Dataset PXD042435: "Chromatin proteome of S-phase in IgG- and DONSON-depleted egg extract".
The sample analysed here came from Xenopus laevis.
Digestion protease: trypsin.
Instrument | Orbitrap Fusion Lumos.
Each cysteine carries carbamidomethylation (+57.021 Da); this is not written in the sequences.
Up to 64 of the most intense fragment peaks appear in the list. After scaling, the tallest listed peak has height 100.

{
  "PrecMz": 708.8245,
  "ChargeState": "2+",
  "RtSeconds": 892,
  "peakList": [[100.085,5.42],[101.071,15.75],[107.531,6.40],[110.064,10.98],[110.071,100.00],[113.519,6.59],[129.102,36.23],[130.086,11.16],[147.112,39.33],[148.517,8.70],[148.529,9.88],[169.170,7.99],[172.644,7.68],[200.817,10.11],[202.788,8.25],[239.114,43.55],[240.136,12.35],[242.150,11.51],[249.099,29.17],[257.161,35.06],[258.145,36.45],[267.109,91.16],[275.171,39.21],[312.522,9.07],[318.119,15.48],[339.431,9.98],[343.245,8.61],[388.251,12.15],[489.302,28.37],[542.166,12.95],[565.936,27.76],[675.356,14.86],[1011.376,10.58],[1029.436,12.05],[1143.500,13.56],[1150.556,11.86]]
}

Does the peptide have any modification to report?
No, none.

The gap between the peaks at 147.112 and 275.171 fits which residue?
The gap amounts to 128.059; the matching residue is glutamine (Q) at residue mass 128.059.

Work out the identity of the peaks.
101.07 Q immonium
110.07 H immonium
129.10 y1-18
130.09 y1-17
147.11 y1
239.11 a2
242.15 LQ internal
249.10 b2-18
257.16 y2-18
258.15 y2-17
267.11 b2
275.17 y2
388.25 y3
489.30 y4
542.17 b4
1011.38 b9-18

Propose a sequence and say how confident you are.
HECDTVADTLQK
Reliability: 99%

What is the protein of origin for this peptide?
RecQ-like DNA helicase BLM (blm.L, A0A1L8H1D5), residues 854 to 865.

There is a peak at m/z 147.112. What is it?
m/z 147.112 corresponds to y1, i.e. the last residue (K), charge 1+.

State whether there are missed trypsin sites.
It has none.

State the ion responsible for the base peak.
m/z 110.071, ion H immonium, the immonium ion of histidine.